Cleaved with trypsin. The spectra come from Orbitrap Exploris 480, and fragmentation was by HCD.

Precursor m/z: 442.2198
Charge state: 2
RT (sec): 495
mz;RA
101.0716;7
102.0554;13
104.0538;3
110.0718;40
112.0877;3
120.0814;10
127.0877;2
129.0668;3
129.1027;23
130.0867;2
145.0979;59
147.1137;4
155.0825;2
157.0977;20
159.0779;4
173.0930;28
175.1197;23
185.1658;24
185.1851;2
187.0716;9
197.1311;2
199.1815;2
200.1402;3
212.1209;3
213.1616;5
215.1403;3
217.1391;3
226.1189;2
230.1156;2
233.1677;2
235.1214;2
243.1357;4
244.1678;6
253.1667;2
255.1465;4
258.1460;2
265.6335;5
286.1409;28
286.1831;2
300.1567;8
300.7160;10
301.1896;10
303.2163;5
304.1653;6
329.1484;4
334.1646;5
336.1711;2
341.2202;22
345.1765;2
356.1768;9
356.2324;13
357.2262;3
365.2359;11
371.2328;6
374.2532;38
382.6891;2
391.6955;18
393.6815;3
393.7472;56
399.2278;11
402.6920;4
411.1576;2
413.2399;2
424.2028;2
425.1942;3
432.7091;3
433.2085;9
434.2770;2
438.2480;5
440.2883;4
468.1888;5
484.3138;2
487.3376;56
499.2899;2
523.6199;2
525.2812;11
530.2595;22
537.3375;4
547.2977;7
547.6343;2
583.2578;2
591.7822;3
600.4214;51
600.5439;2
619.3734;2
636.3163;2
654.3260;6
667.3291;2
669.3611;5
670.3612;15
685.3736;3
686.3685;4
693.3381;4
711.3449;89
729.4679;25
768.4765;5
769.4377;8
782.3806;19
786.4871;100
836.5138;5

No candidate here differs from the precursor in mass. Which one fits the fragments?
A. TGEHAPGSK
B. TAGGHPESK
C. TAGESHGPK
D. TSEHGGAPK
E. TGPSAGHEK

TAGESHGPK, labeled C.

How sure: very strong
Fragment ions: 102.0554 immonium E, 110.0718 immonium H, 129.1027 y1-18, 130.0867 y1-17, 145.0979 a2, 147.1137 y1, 155.0825 b2-18, 173.0930 b2, 230.1156 b3, 244.1678 y2, 301.1896 y3, 356.1768 y7^2+, 382.6891 y8-18^2+, 391.6955 y8^2+, 433.2085 precursor-18^2+, 438.2480 y4, 525.2812 y5, 583.2578 b6, 636.3163 y6-18, 654.3260 y6, 693.3381 y7-18, 711.3449 y7, 782.3806 y8